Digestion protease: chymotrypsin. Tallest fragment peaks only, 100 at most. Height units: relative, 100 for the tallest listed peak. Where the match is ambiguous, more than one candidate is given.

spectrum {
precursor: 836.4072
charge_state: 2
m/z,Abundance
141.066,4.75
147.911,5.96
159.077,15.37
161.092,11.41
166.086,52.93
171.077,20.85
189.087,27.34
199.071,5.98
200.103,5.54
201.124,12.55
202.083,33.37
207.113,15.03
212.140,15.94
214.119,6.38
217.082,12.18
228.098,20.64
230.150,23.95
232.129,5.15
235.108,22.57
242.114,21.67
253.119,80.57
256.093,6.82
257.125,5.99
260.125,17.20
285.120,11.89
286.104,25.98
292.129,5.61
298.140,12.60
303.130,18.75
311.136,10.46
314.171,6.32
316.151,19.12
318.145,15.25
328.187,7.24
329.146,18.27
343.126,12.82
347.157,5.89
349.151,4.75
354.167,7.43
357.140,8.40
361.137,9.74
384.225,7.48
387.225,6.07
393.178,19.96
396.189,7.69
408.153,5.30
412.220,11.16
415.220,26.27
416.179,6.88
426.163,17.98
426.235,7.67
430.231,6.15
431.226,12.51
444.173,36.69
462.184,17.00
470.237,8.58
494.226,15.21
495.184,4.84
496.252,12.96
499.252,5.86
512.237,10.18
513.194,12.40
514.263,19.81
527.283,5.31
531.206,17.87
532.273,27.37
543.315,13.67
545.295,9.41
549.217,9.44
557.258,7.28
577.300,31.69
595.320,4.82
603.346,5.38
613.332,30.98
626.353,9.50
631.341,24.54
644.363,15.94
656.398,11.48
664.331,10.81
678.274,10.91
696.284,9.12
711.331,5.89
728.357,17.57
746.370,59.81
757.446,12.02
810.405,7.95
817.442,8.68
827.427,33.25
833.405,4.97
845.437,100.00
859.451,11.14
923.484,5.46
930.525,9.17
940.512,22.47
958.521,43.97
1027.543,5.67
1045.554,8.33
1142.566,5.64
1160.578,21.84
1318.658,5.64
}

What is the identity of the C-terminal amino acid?
Phenylalanine [F].

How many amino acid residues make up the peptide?
16 residues.

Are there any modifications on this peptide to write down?
No, there is none to report.

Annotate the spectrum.
166.086 is y1, 253.119 is y2, 354.167 is y3, 512.237 is y5, 202.083 is b2, 303.130 is b3, 431.226 is b4, 532.273 is b5, 631.341 is b6, 746.370 is b7, 845.437 is b8, 958.521 is b9, 1045.554 is b10, 1160.578 is b11, 1318.658 is b13, 235.108 is y2-18, 393.178 is y4-18, 494.226 is y5-18, 696.284 is y7-18, 285.120 is b3-18, 286.104 is b3-17, 514.263 is b5-18, 613.332 is b6-18, 728.357 is b7-18, 827.427 is b8-18, 940.512 is b9-18, 1027.543 is b10-18, 1142.566 is b11-18, 603.346 is a6, 817.442 is a8, 930.525 is a9, 141.066 is int(TG-18), 159.077 is int(TG), 161.092 is int(TS-28), 171.077 is int(TS-18), 189.087 is int(TS), 199.071 is int(DT-18), 201.124 is int(TV), 212.140 is int(TK-18), 217.082 is int(DT), 230.150 is int(TK), 242.114 is int(TGT-18), 260.125 is int(TGT), 298.140 is int(TVD-18), 314.171 is int(VDV), 316.151 is int(TVD), 328.187 is int(DVI), 347.157 is int(TGTS), 361.137 is int(SDTG), 415.220 is int(TVDV)

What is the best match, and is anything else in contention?
  SNTKTVDVISDTGTSF: near certain

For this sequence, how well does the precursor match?
That is an error of 0.0 ppm, since the calculated m/z is 836.4072.

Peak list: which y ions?
y1, y2, y3 and y5.

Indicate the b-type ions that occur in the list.
b2, b3, b4, b5, b6, b7, b8, b9, b10, b11 and b13.

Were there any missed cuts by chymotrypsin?
None present.